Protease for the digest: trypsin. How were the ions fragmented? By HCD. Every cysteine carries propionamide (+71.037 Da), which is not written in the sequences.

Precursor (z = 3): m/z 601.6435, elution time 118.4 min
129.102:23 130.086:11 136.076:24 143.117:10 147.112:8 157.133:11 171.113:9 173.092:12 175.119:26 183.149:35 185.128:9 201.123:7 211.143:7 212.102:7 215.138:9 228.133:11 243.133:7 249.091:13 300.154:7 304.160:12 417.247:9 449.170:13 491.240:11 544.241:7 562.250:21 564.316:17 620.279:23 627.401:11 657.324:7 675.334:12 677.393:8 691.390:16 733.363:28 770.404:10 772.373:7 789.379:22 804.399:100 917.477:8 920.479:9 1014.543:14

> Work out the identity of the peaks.
157.133 = internal IA-CO | 173.092 = internal TA | 175.119 = y1 | 183.149 = internal PI-CO | 185.128 = internal IA | 211.143 = internal PI | 212.102 = internal NP | 215.138 = internal EL-CO | 228.133 = internal IN | 243.133 = internal EL | 249.091 = b2 | 449.170 = b4 | 491.240 = y4 | 544.241 = b5-H2O | 562.250 = b5 | 620.279 = y5 | 657.324 = b6-H2O | 675.334 = b6 | 733.363 = y6 | 789.379 = b7 | 804.399 = y7 | 917.477 = y8 | 1014.543 = y9

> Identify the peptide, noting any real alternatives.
{"M(+15.99)TAELINPIAIEQGMR": "very strong, 99%"}

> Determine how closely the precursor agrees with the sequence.
The calculated value is m/z 601.6428, and the resulting error is +1.1 ppm.